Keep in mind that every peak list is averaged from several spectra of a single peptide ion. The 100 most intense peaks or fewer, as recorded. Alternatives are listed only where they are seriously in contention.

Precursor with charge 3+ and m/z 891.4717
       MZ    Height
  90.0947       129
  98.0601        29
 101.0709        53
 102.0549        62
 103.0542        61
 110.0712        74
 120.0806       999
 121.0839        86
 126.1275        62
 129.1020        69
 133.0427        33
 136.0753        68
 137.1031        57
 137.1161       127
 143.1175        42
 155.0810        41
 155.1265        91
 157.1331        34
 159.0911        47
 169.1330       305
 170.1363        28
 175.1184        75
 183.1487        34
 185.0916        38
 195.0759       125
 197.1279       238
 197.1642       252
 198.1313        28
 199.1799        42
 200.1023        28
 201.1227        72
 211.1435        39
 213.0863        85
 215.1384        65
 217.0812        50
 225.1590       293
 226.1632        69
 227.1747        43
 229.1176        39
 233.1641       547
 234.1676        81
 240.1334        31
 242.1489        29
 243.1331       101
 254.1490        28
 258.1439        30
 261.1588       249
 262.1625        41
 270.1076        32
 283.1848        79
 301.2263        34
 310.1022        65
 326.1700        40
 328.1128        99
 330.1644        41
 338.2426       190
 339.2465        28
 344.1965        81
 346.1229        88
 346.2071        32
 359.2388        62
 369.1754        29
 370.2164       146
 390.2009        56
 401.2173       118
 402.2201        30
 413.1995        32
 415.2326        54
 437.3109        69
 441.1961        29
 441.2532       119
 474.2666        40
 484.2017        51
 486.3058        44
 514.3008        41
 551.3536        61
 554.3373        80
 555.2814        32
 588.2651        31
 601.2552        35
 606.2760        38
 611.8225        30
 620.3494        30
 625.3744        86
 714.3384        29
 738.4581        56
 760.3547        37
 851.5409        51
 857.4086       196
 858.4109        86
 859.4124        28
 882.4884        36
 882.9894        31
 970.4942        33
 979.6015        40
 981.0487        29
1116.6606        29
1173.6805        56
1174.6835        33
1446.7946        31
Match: FLETDIPVF(+0.98)GIC(+57.02)LGHQLLALASGAK(+0.98)
Match probability: 0.60
Fragment matches:
- Imm-F, 120.0806
- a2, 233.1641
- b2, 261.1588
- ETD-18 internal, 328.1128
- ETD internal, 346.1229
- Imm-F isotope, 121.0839
- a2 isotope, 234.1676
- y2^2, 110.0712
- y2-18, 201.1227
- Imm-E, 102.0549
- b3, 390.2009
- Imm-Q, 101.0709
- TDI internal, 330.1644
- b2 isotope, 262.1625
- DIP internal, 326.1700
- b5, 606.2760
- Imm-C(cam), 133.0427
- b5-18, 588.2651
- y3-18, 258.1439

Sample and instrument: Organism: Escherichia coli. The fragmentation method was HCD.